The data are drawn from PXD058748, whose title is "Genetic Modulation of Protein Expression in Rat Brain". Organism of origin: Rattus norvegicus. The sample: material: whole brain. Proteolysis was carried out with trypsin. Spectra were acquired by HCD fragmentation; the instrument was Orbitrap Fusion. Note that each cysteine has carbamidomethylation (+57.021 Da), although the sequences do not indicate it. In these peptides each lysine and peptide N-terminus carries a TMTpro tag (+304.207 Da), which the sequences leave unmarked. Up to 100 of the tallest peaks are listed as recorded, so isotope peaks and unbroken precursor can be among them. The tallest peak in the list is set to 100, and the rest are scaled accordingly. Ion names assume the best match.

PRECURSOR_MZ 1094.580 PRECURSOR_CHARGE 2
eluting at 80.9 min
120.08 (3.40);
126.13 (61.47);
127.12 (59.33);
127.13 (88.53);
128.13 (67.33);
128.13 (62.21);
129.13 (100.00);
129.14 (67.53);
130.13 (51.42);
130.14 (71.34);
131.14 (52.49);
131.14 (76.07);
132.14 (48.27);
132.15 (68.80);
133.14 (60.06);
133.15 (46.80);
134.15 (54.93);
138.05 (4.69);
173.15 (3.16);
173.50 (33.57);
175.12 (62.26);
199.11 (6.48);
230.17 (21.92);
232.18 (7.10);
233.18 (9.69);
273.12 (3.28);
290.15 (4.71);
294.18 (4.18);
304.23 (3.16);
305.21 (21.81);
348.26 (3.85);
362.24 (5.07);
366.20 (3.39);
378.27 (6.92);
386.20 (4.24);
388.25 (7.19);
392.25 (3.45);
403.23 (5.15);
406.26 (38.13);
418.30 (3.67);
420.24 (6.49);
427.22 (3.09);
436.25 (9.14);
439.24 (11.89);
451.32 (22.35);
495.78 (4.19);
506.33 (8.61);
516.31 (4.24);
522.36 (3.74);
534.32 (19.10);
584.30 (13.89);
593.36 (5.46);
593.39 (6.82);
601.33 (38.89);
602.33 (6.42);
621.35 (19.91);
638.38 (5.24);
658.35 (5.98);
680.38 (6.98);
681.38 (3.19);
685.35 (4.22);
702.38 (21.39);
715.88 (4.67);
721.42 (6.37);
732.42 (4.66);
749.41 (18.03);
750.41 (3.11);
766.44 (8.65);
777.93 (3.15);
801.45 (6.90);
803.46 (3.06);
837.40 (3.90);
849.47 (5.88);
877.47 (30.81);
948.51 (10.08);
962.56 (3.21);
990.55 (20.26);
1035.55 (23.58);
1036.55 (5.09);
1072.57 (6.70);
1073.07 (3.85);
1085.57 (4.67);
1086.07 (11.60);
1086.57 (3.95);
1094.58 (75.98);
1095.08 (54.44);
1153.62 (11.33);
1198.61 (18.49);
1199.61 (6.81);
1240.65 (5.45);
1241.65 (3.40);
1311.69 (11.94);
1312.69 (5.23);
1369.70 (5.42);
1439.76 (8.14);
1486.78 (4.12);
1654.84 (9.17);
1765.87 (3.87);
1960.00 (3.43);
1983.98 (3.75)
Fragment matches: 129.13 reporter, 127.13 reporter, 131.14 reporter, 1094.58 p^2+, 130.14 reporter, 132.15 reporter, 129.14 reporter, 128.13 reporter, 175.12 y1, 128.13 reporter, 126.13 reporter, 133.14 reporter, 127.12 reporter, 134.15 reporter, 1095.08 p^2+ iso1, 131.14 reporter, 130.13 reporter, 132.14 reporter, 133.15 reporter, 601.33 y5, 406.26 b1, 877.47 b5, 1035.55 y9, 305.21 whole tag, 702.38 y6, 990.55 b6, 621.35 b3, 534.32 b2, 1198.61 y10, 749.41 b4, 584.30 y5-17, 1311.69 y11, 1086.07 p-17^2+, 1153.62 b7, 948.51 y8, 1654.84 y14, 506.33 a2, 1439.76 y12, 378.27 a1, 801.45 y7, 1199.61 y10 iso1, 199.11 internal-TP, 602.33 y5 iso1, 721.42 a4, 849.47 a5, 593.36 a3, 1240.65 b8, 1369.70 b9-18, 1312.69 y11 iso1, 403.23 y3, 1036.55 y9 iso1, 290.15 y2, 1085.57 p-18^2+, 386.20 y3-17, 516.31 b2-18, 685.35 y6-17, 1486.78 b10, 1086.57 p-17^2+ iso1, 1765.87 y15-17, 1241.65 b8 iso1, 120.08 imm F, 273.12 y2-17, 962.56 a6, 750.41 b4 iso1, 427.22 internal-PTLD
Matches:
* TQSQQLYSFVTPTLDR [confident]
Modifications: only the fixed ones; Molecular formula: C91[13C]7H155N23[15N]2O31; Calculated mass: 2187.1496 Da; Matched intensity: 87%; Cleavages seen: 14 of 15; Organism: Rattus norvegicus; Order not fixed by the main ion series: P12-T13